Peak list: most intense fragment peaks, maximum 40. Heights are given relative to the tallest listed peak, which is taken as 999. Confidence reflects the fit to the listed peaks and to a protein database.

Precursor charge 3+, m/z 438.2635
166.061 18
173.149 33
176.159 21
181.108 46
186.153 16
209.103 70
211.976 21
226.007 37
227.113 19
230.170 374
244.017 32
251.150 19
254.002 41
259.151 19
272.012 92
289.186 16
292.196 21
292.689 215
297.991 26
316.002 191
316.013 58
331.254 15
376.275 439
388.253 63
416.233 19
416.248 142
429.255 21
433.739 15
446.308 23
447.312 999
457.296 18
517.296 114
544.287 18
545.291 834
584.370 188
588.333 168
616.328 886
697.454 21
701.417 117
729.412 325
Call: [+229.1629]-WEALHAK[+229.1629] (almost certain)
Chemical formula: C56[13C]8H99N13[15N]2O14; Matched intensity: 87%; Neutral mass: 1311.769 Da; Residues the ladder does not order: none
Fragment assignments:
181.11,int HA-CO
209.10,int HA
230.17,cleaved tag
251.15,int LH
292.69,y3^2+
376.28,y1
388.25,a1
416.25,b1
433.74,b5^2+
447.31,y2
517.30,a2
545.29,b2
584.37,y3
588.33,a3
616.33,b3
697.45,y4
701.42,a4
729.41,b4

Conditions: Sample origin: Drosophila melanogaster. Recorded for this sample: run type: fraction series; strain: w1118; material: thorax (skeletal muscle), male; mixed conditions: age 1 week and 8 weeks; fraction: 2. Peptides were generated by digestion with trypsin. Recorded with HCD fragmentation (instrument: Orbitrap Fusion).